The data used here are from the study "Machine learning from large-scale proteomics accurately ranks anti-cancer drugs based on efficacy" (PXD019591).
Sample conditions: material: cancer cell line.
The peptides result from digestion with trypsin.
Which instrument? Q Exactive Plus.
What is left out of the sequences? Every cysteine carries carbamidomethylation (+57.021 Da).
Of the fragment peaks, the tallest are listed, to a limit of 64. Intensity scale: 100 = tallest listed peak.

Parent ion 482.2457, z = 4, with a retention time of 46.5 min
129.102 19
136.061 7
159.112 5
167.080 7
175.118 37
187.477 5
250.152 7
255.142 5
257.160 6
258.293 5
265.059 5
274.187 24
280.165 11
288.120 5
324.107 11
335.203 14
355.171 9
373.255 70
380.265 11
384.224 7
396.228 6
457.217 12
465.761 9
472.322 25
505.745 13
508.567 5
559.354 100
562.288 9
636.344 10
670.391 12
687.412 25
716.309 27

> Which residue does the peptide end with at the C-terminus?
Arginine, written R.

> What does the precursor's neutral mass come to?
1924.954 Da. Working: subtract the proton mass 1.00728 from the m/z, then multiply by 4.

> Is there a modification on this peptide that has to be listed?
Yes: phosphorylation on S3 and phosphorylation on S8.

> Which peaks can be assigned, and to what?
175.118 y1 +R, 274.187 y2 +V, 373.255 y3 +V, 472.322 y4 +V, 559.354 y5 +S, 687.412 y6 +Q, 257.160 y2-17, 670.391 y6-17, 335.203 y6-18^2+, 355.171 b3-98, 636.344 b6-98, 716.309 b6-18, 265.059 internal S[Phospho]P, 324.107 internal RS[Phospho]

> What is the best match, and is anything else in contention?
  ERS[Phospho]PALKS[Phospho]PLQSVVVR - very high, 99%

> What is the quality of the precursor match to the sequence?
Computed m/z 482.2457, giving 0.0 ppm error.

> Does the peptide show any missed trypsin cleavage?
n = 2; after R2 and K7.

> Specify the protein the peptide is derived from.
Thyroid hormone receptor-associated protein 3 (THRAP3, Q9Y2W1), residues 246 to 261.

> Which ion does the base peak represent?
The peak at m/z 559.354 belongs to y5, i.e. the last 5 residues (SVVVR), charge 1+.